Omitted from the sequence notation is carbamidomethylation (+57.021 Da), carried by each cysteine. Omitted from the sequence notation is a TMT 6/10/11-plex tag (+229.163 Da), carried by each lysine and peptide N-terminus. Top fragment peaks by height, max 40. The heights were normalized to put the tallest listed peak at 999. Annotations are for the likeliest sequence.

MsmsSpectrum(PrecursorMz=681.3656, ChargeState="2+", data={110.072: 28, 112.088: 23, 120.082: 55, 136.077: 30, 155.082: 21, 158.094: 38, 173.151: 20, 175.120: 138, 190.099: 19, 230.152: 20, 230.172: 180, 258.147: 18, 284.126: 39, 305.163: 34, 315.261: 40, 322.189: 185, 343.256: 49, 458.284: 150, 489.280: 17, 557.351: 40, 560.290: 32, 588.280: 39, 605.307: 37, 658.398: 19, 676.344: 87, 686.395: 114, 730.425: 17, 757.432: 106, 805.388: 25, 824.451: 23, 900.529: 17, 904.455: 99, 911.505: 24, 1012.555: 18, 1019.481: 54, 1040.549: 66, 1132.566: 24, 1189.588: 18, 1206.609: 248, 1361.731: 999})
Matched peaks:
y1: 175.120
y2: 322.189
y5: 605.307
y6: 676.344
y7: 805.388
y8: 904.455
y9: 1019.481
b1: 343.256
b2: 458.284
b3: 557.351
b4: 686.395
b5: 757.432
b7: 911.505
b8: 1040.549
y1-NH3: 158.094
y2-NH3: 305.163
y5-NH3: 588.280
a1: 315.261
a4: 658.398
a8: 1012.555
precursor: 1361.731
internal PG: 155.082
internal PGE: 284.126
Imm-R-NH3: 112.088
Imm-F: 120.082
tag ion: 230.172
Match: LDVEAPGEFR (confidence 0.99)
PTMs: only the fixed ones
Molecular formula: C58[13C]4H97N14[15N]O19
Monoisotopic mass: 1360.7190 Da
Share of listed intensity explained: 83%
Backbone bonds with an ion: 8 of 9
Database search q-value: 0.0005
Protein: Glutathione-dependent peroxiredoxin (H16_A3267, Q0K6N0)
Observed mass: 1360.717 Da
Residues whose order the peaks leave open: P6-G7

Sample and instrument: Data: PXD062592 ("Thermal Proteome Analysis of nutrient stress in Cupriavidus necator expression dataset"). Sample organism: Cupriavidus necator H16. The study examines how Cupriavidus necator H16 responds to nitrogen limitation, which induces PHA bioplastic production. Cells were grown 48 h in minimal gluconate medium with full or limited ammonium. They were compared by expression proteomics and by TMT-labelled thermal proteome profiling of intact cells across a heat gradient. Sample details: strain: H16; material: cells. The digest was prepared with trypsin. Instrument of acquisition: Q Exactive. Peaks come from MaxQuant's processed lists, in which most multiply charged fragments are given as 1+.